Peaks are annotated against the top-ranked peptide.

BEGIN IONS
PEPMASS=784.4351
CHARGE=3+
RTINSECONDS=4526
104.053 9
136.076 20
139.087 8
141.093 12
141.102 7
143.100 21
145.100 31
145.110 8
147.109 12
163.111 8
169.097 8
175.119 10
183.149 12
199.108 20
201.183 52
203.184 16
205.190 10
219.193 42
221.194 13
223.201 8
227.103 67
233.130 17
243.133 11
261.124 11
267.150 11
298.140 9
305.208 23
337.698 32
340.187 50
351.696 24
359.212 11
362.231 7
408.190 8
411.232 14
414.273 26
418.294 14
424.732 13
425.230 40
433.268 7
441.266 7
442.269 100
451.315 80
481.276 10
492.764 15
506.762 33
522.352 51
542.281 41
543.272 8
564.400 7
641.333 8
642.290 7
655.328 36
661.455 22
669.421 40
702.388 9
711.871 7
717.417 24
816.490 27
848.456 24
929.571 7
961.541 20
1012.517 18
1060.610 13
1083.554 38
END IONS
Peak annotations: 451.315 y1 +K[iTRAQ8plex] | 522.352 y2 +A | 669.421 y3 +F | 816.490 y4 +F | 929.571 y5 +L | 442.269 b1 +[iTRAQ8plex]-H | 702.388 b3 +PY | 351.696 b3^2+ | 425.230 b4^2+ +F | 1012.517 b5 +Y | 506.762 b5^2+ | 1083.554 b6 +A | 542.281 b6^2+ | 655.328 b8^2+ +PE | 711.871 b9^2+ +L | 414.273 a1 | 141.102 internal AP-28 | 169.097 internal AP | 199.108 internal PE-28 | 227.103 internal PE | 233.130 internal PY-28 | 243.133 internal EL | 261.124 internal PY | 298.140 internal APE | 340.187 internal PEL | 408.190 internal PYF | 642.290 internal PYFYA | 136.076 Imm-Y
Candidates, best first:
1) [iTRAQ8plex]-HPYFYAPELLFFAK[iTRAQ8plex] 0.99
Precursor mass error: -6.0 ppm
Intensity explained: 59%
Source protein: Albumin (ALB, P02768)
Protein positions: 170-183
Observed mass: 2350.283 Da
Order taken from the database: P2-Y3, P7-E8

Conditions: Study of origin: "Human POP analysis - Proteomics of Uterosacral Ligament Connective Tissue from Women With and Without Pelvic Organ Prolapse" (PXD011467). The sample material stems from Homo sapiens. Recorded for this sample: material: uterosacral ligament connective tissue. The protease used was trypsin. Data acquired on Q Exactive.